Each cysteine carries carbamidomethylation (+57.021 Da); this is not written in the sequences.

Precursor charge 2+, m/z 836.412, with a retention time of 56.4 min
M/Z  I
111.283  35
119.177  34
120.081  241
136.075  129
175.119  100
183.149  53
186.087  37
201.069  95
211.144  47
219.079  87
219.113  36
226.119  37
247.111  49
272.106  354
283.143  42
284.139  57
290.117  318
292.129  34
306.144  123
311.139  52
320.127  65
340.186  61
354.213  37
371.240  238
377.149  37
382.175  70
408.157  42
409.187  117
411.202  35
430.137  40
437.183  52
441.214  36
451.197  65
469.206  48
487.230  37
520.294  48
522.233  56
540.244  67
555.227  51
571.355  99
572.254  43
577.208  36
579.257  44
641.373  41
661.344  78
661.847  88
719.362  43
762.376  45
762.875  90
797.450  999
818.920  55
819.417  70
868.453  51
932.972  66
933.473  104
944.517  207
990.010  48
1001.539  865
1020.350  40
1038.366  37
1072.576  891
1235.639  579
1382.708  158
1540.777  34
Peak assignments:
175.12  y1
371.24  y3
571.36  y5
797.45  y7
944.52  y8
1001.54  y9
1072.58  y10
1235.64  y11
1382.71  y12
1540.78  y14
219.08  b2
290.12  b3
437.18  b4
354.21  y3-NH3
762.38  y14-NH3(2+)
201.07  b2-H2O
272.11  b3-H2O
409.19  a4
219.11  int. AF
283.14  int. FY-CO
292.13  int. YAG
306.14  int. SAF
311.14  int. FY
382.18  int. AFY
469.21  int. SAFY
120.08  F immonium
136.08  Y immonium
Best hit: MSAFYAGFPETVPVR - almost certain, 99%
Molecular formula: C78H114N18O21S | Monoisotopic mass: 1670.8127 Da | Explained intensity: 76% | Bonds covered: 11 of 14 | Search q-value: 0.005

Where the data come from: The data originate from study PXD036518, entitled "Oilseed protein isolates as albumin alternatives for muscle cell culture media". Recorded for this sample: organism: Brassica napus; material: rapeseed protein isolate; extract: alkaline extraction, acid precipitation, soluble at pH 7.2, ultrafiltration 3 kDa. Proteins were proteolysed with trypsin. Instrument and fragmentation method: Orbitrap Exploris 480, HCD.